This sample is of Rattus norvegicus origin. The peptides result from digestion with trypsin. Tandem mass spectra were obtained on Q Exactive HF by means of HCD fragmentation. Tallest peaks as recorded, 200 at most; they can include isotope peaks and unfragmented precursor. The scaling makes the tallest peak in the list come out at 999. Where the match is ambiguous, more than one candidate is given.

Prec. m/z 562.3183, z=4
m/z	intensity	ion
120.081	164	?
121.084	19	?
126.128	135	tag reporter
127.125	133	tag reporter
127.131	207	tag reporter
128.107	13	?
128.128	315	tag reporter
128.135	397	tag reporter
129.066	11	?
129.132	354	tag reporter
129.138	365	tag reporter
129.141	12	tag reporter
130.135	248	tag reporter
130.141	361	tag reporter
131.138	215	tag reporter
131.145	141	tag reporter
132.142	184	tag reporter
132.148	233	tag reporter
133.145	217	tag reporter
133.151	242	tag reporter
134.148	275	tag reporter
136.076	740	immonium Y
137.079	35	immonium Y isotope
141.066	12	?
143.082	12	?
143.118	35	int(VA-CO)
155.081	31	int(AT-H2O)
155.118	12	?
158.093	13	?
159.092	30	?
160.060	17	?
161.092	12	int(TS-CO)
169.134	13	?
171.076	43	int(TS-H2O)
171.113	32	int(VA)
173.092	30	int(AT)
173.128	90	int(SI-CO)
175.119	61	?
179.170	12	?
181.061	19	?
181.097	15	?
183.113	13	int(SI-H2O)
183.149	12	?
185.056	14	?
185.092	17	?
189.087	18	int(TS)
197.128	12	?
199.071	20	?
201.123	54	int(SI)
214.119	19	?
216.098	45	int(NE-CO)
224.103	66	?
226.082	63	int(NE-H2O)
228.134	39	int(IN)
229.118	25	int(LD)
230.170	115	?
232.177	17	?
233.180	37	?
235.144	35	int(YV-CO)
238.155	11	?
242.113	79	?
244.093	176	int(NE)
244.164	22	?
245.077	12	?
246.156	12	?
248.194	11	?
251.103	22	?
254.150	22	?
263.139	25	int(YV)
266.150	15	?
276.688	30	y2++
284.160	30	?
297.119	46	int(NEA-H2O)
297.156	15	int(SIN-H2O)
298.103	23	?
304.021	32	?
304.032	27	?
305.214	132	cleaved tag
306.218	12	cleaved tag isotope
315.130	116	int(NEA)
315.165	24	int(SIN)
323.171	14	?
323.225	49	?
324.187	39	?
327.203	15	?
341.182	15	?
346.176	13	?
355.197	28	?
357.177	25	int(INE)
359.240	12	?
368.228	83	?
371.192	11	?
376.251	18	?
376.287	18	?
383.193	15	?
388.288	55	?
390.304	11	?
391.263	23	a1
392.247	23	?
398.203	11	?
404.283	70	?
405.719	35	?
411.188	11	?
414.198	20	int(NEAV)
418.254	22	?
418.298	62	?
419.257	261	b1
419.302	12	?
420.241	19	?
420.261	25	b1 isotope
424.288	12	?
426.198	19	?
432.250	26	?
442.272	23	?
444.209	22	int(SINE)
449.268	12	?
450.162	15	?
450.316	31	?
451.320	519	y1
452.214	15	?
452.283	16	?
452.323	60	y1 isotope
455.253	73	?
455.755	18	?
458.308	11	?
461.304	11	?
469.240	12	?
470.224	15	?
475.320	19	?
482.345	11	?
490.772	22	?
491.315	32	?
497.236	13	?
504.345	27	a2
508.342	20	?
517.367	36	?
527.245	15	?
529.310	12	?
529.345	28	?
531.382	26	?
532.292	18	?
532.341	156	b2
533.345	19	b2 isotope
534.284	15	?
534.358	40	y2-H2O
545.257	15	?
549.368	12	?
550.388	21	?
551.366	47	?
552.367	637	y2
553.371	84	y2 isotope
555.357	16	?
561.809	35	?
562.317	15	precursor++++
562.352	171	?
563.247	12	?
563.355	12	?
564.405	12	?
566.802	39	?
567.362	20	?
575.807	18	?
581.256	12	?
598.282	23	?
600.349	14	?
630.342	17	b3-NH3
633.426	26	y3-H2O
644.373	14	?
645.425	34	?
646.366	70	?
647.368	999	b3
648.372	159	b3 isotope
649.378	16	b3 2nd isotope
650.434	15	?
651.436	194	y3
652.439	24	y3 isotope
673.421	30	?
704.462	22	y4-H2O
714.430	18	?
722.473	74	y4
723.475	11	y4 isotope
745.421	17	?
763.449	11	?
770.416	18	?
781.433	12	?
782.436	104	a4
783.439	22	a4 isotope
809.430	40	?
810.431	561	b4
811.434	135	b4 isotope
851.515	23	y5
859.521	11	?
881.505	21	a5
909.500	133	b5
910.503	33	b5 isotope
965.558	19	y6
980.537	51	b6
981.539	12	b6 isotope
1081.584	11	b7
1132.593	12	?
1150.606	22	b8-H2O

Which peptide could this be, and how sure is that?
* [TMTpro]-NLDYVATSINEAVTK[TMTpro] (confidence 99%)

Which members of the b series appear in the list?
b1, b2, b3, b4, b5, b6 and b7.

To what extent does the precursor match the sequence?
Using the theoretical m/z of 562.3186, one obtains an error of -0.5 ppm.